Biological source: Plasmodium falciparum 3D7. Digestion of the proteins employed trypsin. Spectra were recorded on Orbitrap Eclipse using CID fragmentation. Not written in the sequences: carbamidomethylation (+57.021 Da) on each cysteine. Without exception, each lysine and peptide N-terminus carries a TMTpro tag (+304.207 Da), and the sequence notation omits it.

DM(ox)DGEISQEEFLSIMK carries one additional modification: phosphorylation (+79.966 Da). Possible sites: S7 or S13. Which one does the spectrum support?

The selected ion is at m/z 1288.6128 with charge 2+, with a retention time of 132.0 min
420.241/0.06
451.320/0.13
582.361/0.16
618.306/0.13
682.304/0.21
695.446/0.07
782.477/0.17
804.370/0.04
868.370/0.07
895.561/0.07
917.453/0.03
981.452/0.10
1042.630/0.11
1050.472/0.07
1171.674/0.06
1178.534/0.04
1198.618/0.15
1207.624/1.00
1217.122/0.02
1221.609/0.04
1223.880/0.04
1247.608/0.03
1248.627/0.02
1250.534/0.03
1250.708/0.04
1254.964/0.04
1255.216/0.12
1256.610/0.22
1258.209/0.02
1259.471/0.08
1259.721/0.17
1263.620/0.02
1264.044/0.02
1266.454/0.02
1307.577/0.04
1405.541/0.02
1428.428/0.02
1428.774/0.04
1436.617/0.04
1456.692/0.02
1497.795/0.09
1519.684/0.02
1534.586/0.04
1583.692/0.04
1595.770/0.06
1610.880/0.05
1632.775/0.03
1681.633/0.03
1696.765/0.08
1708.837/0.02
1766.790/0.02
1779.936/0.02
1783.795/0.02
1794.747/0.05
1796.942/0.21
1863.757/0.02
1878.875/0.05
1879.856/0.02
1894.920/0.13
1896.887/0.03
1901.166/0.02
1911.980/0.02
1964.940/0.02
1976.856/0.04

The modification lies on S7, hence DM(ox)DGEIS(ph)QEEFLSIMK. y4 at 782.477, y5 at 895.561 and y6 at 1042.630 will fit S7 but will not fit S13.

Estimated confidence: 99%
Peak annotations:
420.241,b1
451.320,y1
582.361,y2
618.306,b3-CH4SO
682.304,b3
695.446,y3
782.477,y4
804.370,b5-CH4SO
868.370,b5
895.561,y5
917.453,b6-CH4SO
981.452,b6
1042.630,y6
1050.472,b7-H3PO4
1171.674,y7
1178.534,b8-H3PO4
1256.610,parent-CH4SO(2+)
1307.577,b9-H3PO4
1405.541,b9
1428.774,y9
1436.617,b10-H3PO4
1497.795,y10-H3PO4
1534.586,b10
1583.692,b11-H3PO4
1595.770,y10
1610.880,y11-H3PO4
1696.765,b12-H3PO4
1783.795,b13-H3PO4
1794.747,b12
1796.942,y13-H3PO4
1863.757,b13-H2O
1894.920,y13
1896.887,b14-H3PO4
1911.980,y14-H3PO4
1976.856,b14-H2O